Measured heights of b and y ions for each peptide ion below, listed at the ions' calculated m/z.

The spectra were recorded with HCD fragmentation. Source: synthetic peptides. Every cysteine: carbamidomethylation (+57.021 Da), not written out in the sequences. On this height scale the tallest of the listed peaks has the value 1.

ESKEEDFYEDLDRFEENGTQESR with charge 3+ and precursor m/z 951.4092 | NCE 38
• 173.092=0.080 [b3^2]
• 175.119=0.770 [y1]
• 262.151=0.730 [y2]
• 474.219=0.140 [b4]
• 676.813=0.790 [y11^2]
• 677.321=0.600 [y6]
• 790.869=1.000 [y13^2]
• 791.364=0.610 [y7]
• 848.382=0.280 [y14^2]
• 920.407=0.300 [y8]
• 994.435=0.380 [y16^2]
• 1049.449=0.140 [y9]
• 1067.969=0.690 [y17^2]
• 1125.483=0.370 [y18^2]
• 1190.004=0.340 [y19^2]
• 1196.518=0.370 [y10]
• 1254.525=0.280 [y20^2]

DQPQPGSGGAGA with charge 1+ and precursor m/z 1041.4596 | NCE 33
• 244.093=0.070 [b2]
• 332.156=0.010 [y5]
• 341.146=0.020 [b3]
• 419.188=0.030 [y6]
• 469.204=0.020 [b4]
• 476.210=0.020 [y7]
• 573.263=1.000 [y8]
• 798.374=0.130 [y10]

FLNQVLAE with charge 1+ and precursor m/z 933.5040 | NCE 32
• 148.060=0.040 [y1]
• 219.098=0.100 [y2]
• 261.160=0.770 [b2]
• 375.203=0.740 [b3]
• 503.261=1.000 [b4]
• 602.330=0.480 [b5]
• 673.352=0.040 [y6]
• 715.414=0.060 [b6]
• 786.451=0.040 [b7]

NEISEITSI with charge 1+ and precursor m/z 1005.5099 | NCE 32
• 219.134=0.040 [y2]
• 244.093=1.000 [b2]
• 320.182=0.060 [y3]
• 357.177=0.790 [b3]
• 444.209=0.150 [b4]
• 573.251=0.230 [b5]
• 686.336=0.030 [b6]
• 787.383=0.020 [b7]

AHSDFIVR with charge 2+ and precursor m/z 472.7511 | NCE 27
• 175.119=0.120 [y1]
• 209.103=1.000 [b2]
• 274.187=0.020 [y2]
• 296.135=0.070 [b3]
• 387.271=0.020 [y3]
• 411.162=0.020 [b4]
• 437.233=0.070 [y7^2]
• 534.340=0.120 [y4]
• 649.367=0.080 [y5]
• 671.315=0.010 [b6]
• 736.399=0.460 [y6]